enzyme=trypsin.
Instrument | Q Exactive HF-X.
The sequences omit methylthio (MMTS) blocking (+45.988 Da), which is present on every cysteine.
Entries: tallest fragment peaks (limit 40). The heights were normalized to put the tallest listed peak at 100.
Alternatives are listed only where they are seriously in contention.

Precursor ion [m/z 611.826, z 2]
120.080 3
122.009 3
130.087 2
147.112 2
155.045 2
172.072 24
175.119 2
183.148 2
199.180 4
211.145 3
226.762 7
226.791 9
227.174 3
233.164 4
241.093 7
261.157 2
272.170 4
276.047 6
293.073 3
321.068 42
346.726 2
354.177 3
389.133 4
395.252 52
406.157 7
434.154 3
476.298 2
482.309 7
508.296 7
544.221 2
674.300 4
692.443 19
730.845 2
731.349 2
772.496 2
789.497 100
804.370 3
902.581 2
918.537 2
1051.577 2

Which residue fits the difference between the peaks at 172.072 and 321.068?
The gap comes to 148.996. The residue that fits is cysteine (C) with methylthio (MMTS) blocking, residue mass 148.997.

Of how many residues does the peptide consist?
Its length is 11 residues.

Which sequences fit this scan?
GNCLPPLPLPR
Match confidence: confident, 99%

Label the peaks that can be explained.
y1 = 175.119, y2 = 272.170, y4 = 482.309, y6 = 692.443, y6++ = 346.726, y7 = 789.497, y7++ = 395.252, y8 = 902.581, y9 = 1051.577, b2 = 172.072, b3 = 321.068, b4 = 434.154, b2-NH3 = 155.045, a3 = 293.073, a4 = 406.157, int(LP-CO) = 183.148, int(LP) = 211.145